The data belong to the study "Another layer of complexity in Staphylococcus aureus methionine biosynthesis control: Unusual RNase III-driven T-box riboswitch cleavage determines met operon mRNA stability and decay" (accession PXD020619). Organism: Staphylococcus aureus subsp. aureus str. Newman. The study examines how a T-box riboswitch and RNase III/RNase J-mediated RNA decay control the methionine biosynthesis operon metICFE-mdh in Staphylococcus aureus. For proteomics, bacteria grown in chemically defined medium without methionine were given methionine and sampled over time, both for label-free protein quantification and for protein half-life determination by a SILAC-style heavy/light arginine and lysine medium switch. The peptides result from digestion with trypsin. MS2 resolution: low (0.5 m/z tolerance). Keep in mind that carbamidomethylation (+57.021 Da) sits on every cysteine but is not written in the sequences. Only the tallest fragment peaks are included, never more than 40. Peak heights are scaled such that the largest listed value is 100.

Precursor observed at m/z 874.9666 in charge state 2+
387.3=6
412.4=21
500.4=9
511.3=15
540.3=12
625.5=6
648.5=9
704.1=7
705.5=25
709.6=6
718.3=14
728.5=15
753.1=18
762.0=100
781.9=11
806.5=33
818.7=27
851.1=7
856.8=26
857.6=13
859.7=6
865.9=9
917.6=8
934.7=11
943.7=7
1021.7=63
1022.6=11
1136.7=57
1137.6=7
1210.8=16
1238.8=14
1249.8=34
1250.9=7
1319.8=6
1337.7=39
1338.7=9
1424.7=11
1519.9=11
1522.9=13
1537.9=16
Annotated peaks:
412.4 y4
648.5 y6
705.5 y7
806.5 y8
934.7 y9
1021.7 y10
1136.7 y11
1249.8 y12
625.5 y12^2+
1522.9 y15
762.0 y15^2+
818.7 y16^2+
500.4 b5
728.5 b7
943.7 b9
1238.8 b12
1337.7 b13
1424.7 b14
1537.9 b15
917.6 y9-17
709.6 y14-18^2+
753.1 y15-18^2+
1319.8 b13-18
704.1 b14-18^2+
1519.9 b15-18
511.3 y5 or y10^2+
865.9 prec-18^2+
1022.6 y10 isotope
1137.6 y11 isotope
1250.9 y12 isotope
1338.7 b13 isotope
Putative IDs: {"ILSGELDSQTGHVSLGK[Label:13C(6)15N(2)]": "99%"}
Mods: a heavy SILAC label on K17
Calculated monoisotopic mass: 1747.9196 Da
Explained intensity: 85%
Bonds covered: 13 of 16
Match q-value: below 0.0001